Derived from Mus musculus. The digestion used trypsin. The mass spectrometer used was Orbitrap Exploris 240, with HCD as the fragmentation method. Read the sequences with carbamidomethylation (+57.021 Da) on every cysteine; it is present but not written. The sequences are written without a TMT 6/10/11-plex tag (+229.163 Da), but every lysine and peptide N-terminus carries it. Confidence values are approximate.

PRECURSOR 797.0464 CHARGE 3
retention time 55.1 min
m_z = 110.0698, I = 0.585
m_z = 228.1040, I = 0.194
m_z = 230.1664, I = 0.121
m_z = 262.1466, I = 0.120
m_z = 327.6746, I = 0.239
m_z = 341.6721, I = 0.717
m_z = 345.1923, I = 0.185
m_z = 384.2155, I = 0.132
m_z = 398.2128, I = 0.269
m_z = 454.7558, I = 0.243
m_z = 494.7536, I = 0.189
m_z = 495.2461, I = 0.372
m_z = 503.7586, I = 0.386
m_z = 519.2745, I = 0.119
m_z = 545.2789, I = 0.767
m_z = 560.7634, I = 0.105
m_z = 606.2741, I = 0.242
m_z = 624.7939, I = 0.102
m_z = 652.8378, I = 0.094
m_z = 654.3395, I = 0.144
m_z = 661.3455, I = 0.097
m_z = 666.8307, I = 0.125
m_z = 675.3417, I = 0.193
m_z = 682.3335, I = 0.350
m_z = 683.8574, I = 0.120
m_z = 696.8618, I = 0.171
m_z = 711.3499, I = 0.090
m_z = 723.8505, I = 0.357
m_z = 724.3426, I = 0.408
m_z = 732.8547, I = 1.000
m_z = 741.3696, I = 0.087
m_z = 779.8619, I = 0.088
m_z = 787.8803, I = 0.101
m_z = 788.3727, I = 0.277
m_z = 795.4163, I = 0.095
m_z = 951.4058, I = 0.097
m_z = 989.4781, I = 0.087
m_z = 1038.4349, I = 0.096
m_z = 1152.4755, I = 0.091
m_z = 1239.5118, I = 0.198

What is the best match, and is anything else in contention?
GSGNHLLELSNSMVDSQESR
Probability: 99%
Other candidates: none close

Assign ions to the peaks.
[(110.0698, "imm H"), (230.1664, "whole tag"), (262.1466, "y2"), (341.6721, "b5(2+)"), (398.2128, "b6(2+)"), (454.7558, "b7(2+)"), (519.2745, "b8(2+)"), (545.2789, "b4"), (606.2741, "y5"), (654.3395, "a5"), (682.3335, "b5"), (711.3499, "b12-17(2+)"), (795.4163, "b6"), (951.4058, "y8"), (1038.4349, "y9"), (1152.4755, "y10"), (1239.5118, "y11")]

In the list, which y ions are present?
y2, y5, y8, y9, y10 and y11.

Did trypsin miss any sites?
None were missed.

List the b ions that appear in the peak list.
b4, b5, b6, b7 and b8.